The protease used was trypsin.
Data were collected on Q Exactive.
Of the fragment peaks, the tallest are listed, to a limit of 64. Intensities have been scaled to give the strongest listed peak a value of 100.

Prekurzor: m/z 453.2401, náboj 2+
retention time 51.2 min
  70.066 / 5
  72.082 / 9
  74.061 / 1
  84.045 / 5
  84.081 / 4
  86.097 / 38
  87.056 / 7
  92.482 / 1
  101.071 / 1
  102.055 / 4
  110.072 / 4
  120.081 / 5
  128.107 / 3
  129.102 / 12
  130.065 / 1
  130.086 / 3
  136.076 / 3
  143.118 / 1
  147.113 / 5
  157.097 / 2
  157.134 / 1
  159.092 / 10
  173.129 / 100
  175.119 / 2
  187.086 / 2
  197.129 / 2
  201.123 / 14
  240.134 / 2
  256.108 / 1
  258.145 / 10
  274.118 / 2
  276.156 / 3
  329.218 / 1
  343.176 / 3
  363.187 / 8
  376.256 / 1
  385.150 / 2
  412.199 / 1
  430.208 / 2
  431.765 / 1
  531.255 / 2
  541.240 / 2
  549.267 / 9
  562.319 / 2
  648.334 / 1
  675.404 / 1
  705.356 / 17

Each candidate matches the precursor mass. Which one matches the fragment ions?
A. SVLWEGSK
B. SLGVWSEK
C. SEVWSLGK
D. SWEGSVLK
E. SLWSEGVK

Option B. Matched b and y ion counts: 1 for A, 8 for B, 1 for C, 2 for D and 3 for E.

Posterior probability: 99%
What each peak is:
imm(V): 72.082
imm(E-H2O): 84.045
imm(K-NH3): 84.081
imm(L/I): 86.097
imm(E): 102.055
y1-H2O: 129.102
y1-NH3: 130.086
y1: 147.113
GV internal: 157.097
imm(W): 159.092
a2: 173.129
b2: 201.123
b3-H2O: 240.134
WS-H2O internal: 256.108
b3: 258.145
WS internal: 274.118
y2: 276.156
GVW internal: 343.176
y3: 363.187
GVWS internal: 430.208
y4-H2O: 531.255
y4: 549.267
y5: 648.334
y6: 705.356